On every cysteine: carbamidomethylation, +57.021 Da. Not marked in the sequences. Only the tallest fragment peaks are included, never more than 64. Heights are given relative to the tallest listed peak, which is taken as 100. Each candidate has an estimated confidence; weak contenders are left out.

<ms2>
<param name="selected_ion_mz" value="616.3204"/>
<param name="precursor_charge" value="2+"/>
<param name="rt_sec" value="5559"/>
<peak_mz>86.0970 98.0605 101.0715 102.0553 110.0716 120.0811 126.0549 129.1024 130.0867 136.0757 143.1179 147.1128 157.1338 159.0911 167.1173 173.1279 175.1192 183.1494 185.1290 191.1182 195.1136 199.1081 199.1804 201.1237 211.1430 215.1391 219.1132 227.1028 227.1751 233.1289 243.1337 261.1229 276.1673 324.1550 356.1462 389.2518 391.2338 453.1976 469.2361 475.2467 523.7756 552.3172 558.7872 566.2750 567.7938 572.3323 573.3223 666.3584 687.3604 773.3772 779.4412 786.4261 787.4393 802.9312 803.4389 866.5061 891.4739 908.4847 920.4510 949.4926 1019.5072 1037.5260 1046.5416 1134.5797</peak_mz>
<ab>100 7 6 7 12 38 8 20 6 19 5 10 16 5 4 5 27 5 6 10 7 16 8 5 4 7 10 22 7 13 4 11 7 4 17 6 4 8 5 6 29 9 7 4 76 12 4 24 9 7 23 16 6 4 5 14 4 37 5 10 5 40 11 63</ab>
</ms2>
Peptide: PPEEINYLTR
ID confidence: high
Mods: none; Calculated mass: 1230.6245 Da; Error: +1.5 ppm; Share of listed intensity explained: 59%; Cleavages seen: 9 of 9; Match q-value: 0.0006; Observed mass: 1230.626 Da; Cleavage: one end was not made by the enzyme; Residues whose order the peaks leave open: none
Fragment assignments: L/I immonium (86.0970) | E immonium (102.0553) | Y immonium (136.0757) | a2 (167.1173) | y1 (175.1192) | b2 (195.1136) | internal-PE-CO (199.1081) | internal-LT (215.1391) | internal-PE (227.1028) | internal-EI (243.1337) | y2 (276.1673) | b3 (324.1550) | internal-PEE (356.1462) | y3 (389.2518) | b4 (453.1976) | y4 (552.3172) | y9-H2O++ (558.7872) | y9++ (567.7938) | y5 (666.3584) | y6 (779.4412) | y7 (908.4847) | y8-H2O (1019.5072) | y8 (1037.5260) | y9 (1134.5797)

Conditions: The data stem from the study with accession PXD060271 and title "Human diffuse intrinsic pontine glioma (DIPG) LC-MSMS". Sample from Homo sapiens. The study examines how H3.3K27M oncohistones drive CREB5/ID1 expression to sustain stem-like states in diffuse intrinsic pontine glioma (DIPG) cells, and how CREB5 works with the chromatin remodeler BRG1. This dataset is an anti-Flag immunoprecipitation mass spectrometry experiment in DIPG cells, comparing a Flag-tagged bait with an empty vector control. Cleaved with trypsin. The mass spectrometer used was Q Exactive HF, with HCD as the fragmentation method.